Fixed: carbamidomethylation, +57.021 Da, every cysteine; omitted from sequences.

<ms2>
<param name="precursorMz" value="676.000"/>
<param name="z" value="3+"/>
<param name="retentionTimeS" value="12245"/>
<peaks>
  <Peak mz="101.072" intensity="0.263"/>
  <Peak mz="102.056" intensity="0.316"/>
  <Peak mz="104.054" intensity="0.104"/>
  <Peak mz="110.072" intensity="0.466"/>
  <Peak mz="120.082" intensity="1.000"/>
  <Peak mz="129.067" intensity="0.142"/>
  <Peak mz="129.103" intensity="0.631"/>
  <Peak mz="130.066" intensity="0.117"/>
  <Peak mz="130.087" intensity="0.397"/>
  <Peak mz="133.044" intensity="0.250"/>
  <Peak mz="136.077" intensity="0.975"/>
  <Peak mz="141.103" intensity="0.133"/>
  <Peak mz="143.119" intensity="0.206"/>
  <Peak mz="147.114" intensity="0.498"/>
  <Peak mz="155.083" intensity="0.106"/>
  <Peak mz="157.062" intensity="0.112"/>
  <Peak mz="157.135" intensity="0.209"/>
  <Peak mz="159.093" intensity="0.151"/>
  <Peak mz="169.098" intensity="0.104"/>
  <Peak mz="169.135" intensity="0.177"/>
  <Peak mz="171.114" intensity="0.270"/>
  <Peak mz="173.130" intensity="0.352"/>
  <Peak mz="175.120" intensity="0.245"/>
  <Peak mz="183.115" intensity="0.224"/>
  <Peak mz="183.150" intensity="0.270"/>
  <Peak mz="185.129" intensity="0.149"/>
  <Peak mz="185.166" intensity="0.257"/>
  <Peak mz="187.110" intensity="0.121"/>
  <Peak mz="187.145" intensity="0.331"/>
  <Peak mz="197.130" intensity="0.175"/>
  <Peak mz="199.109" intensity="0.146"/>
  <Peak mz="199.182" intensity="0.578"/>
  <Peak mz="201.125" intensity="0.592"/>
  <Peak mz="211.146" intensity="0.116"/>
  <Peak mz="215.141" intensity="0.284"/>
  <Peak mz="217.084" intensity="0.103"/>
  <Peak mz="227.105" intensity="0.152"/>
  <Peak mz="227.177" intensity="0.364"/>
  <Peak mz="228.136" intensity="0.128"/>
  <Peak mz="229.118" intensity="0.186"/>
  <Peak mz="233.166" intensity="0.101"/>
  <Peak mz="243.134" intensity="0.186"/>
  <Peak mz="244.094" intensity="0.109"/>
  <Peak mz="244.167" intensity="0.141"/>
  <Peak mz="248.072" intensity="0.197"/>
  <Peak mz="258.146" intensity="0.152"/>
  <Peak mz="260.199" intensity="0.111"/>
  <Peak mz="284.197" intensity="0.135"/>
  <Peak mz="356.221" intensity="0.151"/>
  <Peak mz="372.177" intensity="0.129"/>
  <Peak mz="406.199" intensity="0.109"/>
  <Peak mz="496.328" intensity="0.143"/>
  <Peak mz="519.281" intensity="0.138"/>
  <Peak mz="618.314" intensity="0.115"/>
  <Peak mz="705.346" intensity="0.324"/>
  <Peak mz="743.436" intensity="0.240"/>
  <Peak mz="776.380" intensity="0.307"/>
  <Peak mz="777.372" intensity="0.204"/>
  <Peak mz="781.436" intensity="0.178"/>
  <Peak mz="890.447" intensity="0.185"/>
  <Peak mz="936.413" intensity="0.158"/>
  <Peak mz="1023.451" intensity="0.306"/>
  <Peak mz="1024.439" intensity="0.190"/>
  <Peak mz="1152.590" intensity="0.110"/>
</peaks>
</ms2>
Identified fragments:
ion	m/z
y1	147.114
y5	618.314
y6	705.346
y7	776.380
y8	936.413
y9	1023.451
b2	227.177
b3	356.221
b4	519.281
b7	890.447
y1-H2O	129.103
y1-NH3	130.087
y2-H2O	258.146
y2-NH3^2	130.066
a2	199.182
int(IEE)	372.177
int(LEY)	406.199
imm. Q	101.072
imm. E	102.056
imm. C(cam)	133.044
imm. Y	136.077
Putative peptide: LLEYIEEISCASDQVEK
Estimated confidence: almost certain, 99%
Modified residues: only the fixed ones
Calculated mass: 2024.9612 Da
Explained intensity: 42%
Bonds covered: 10 of 16
Source protein: Hyaluronan mediated motility receptor (HMMR, O75330)
Protein positions: 233-249

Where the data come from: The sample was prepared from Homo sapiens. The sample: material: cell line; strain: IOSE397. Digestion protease: trypsin. Ion dissociation was performed by HCD.